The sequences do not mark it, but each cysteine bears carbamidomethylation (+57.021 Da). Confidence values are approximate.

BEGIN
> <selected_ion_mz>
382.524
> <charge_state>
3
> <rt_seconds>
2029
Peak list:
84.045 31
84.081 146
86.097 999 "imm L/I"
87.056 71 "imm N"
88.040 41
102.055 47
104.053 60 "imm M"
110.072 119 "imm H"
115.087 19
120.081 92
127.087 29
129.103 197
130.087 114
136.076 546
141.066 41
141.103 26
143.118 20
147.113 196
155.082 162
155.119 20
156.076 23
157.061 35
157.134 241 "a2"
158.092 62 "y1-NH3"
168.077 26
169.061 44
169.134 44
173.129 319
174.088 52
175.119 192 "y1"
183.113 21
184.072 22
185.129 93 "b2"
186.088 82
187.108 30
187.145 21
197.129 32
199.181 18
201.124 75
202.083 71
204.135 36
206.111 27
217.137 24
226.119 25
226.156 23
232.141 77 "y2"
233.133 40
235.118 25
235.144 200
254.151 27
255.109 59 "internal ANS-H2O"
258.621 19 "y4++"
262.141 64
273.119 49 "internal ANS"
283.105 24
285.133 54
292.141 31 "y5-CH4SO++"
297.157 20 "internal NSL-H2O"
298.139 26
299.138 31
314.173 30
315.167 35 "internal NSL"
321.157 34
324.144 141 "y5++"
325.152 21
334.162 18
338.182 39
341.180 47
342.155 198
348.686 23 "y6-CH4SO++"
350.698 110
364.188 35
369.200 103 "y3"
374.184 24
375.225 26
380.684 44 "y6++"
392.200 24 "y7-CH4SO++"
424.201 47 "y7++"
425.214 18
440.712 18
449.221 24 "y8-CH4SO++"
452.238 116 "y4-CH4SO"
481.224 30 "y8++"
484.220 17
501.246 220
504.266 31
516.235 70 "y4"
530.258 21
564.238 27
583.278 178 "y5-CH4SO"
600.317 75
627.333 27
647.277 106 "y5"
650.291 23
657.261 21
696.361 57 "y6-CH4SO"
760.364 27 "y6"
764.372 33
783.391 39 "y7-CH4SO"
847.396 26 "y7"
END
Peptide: LANSLMM[Oxidation]HGR [99%]
Modifications: oxidation on M7 | Calculated monoisotopic mass: 1144.5481 Da | Share of listed intensity explained: 42% | Cleavages seen: 8 of 9 | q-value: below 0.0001 | Taxon: Caenorhabditis elegans | Observed mass: 1144.550 Da

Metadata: Species in the dataset: Caenorhabditis elegans and Homo sapiens. Digest: trypsin. Spectra were recorded on Q Exactive HF using HCD fragmentation.